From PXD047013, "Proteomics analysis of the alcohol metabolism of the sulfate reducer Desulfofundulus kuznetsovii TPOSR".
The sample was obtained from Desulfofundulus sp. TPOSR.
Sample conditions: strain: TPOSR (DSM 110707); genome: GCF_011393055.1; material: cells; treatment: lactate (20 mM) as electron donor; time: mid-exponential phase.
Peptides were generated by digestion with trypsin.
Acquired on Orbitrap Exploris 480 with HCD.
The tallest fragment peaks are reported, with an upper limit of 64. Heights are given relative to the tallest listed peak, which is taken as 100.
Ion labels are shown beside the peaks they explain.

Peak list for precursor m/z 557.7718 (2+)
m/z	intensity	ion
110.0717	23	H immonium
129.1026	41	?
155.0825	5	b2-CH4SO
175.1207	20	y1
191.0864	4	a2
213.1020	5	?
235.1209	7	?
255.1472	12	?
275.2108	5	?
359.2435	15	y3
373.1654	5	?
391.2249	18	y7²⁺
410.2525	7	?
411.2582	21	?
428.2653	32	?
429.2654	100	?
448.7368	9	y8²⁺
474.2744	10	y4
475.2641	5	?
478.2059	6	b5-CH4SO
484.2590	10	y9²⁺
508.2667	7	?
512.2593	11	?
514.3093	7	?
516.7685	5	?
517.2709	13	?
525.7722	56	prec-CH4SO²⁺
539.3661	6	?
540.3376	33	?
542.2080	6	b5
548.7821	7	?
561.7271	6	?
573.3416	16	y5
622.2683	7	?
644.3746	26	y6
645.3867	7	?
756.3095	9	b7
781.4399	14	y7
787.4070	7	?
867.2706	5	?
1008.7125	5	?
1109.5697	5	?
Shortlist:
1) M(ox)ADHAVDIAR	almost certain
Modified residues: oxidation on M1
Calculated mass: 1113.5237 Da
Precursor mass error: +4.8 ppm
Explained intensity: 40%
Cleavages seen: 8 of 9
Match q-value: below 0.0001
Measured neutral mass: 1113.529 Da
Residues the ladder does not order: I8-A9